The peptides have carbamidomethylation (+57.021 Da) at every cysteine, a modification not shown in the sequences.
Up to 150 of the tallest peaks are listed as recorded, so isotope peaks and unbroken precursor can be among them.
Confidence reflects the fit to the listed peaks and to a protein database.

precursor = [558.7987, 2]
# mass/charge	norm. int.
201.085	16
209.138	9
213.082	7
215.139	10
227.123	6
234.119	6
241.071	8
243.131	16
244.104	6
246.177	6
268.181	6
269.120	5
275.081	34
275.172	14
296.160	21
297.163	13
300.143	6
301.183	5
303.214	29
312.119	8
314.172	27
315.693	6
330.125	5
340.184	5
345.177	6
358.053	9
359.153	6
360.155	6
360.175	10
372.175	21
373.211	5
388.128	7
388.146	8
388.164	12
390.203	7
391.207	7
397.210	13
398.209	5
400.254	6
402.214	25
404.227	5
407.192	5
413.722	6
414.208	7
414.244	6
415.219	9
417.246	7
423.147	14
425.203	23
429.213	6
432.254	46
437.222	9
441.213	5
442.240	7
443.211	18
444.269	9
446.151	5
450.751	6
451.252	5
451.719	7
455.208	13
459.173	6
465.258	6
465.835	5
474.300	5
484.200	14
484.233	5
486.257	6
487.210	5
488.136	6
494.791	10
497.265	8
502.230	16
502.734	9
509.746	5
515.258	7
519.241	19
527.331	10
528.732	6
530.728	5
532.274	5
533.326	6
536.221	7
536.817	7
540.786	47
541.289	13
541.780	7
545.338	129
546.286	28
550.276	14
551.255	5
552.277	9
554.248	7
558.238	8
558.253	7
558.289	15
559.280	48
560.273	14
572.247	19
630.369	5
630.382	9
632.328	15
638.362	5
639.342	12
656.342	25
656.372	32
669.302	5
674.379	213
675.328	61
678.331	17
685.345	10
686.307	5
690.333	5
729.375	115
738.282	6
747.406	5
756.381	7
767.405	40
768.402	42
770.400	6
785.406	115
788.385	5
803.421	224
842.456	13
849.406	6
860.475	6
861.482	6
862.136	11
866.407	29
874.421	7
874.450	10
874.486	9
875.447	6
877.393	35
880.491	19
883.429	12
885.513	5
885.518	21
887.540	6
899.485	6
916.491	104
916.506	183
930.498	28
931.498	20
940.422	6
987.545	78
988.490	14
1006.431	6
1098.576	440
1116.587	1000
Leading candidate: EALEELERK (99%)
PTMs: none
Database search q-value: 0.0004
Species: Saccharomyces cerevisiae
Neutral mass: 1115.583 Da
Explained peaks:
| m/z | ion |
|---|---|
| 201.085 | b2 |
| 296.160 | b3-H2O |
| 303.214 | y2 |
| 314.172 | b3 |
| 372.175 | internal LEE |
| 402.214 | y6(2+) |
| 414.244 | y3-H2O |
| 415.219 | a4 |
| 425.203 | b4-H2O |
| 432.254 | y3 |
| 443.211 | b4 |
| 527.331 | y4-H2O |
| 545.338 | y4 |
| 554.248 | b5-H2O |
| 572.247 | b5 |
| 656.372 | y5-H2O |
| 674.379 | y5 |
| 785.406 | y6-H2O |
| 803.421 | y6 |
| 899.485 | y7-NH3 |
| 916.506 | y7 |
| 987.545 | y8 |
| 1116.587 | p |

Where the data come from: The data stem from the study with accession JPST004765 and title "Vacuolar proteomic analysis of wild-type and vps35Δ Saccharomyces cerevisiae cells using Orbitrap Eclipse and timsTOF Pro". The sample originates from Saccharomyces cerevisiae. Conditions of this sample: strain: BY4741; material: isolated vacuoles; genotype: vps35 deletion; time: stationary phase. The digestion used trypsin.